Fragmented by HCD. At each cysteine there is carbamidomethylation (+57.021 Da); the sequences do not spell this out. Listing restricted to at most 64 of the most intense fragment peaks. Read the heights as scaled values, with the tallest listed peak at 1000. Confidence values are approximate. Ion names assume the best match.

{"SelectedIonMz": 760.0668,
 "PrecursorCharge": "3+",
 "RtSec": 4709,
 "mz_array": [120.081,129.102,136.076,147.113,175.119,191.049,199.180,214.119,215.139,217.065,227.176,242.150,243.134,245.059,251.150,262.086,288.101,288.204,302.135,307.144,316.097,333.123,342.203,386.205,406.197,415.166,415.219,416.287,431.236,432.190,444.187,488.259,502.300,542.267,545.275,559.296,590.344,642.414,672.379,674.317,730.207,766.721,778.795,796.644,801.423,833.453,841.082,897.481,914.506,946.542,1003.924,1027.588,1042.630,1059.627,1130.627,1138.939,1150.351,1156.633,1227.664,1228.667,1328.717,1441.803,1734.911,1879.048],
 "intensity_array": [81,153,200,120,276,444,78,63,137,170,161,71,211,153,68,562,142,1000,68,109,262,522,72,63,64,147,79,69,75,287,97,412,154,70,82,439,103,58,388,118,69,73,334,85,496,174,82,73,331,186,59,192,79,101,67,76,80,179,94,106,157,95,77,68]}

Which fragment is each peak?
mz,ion
262.086,b2
333.123,b3
801.423,y8
191.049,b1
559.296,y6
488.259,y5
672.379,y7
914.506,y9
432.190,b4
175.119,y1
243.134,int(LE)
136.076,immonium Y
1027.588,y10
1156.633,y11
227.176,int(IL)
1328.717,y13
215.139,int(LT)
674.317,b6
1228.667,y12 isotope
1441.803,y14
1227.664,y12
545.275,b5
415.219,int(LTAE)
199.180,int(IL-CO)
431.236,y4
897.481,y9-NH3
342.203,int(VLE)
242.150,int(AAV)
542.267,y6-NH3
302.135,int(TAE)
406.197,int(LEY)

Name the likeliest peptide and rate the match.
[+43.0058]-M[+15.9949]AAVLEYLTAEILELAGNAAR
Certainty: confident, 99%
Not ruled out: none close

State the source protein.
Histone H2A type 2-A (H2AC18, Q6FI13), residues 52 to 72 (not unique: other genes encoding it, 2).

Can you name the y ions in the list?
y1, y4, y5, y6, y7, y8, y9, y10, y11, y12, y13 and y14.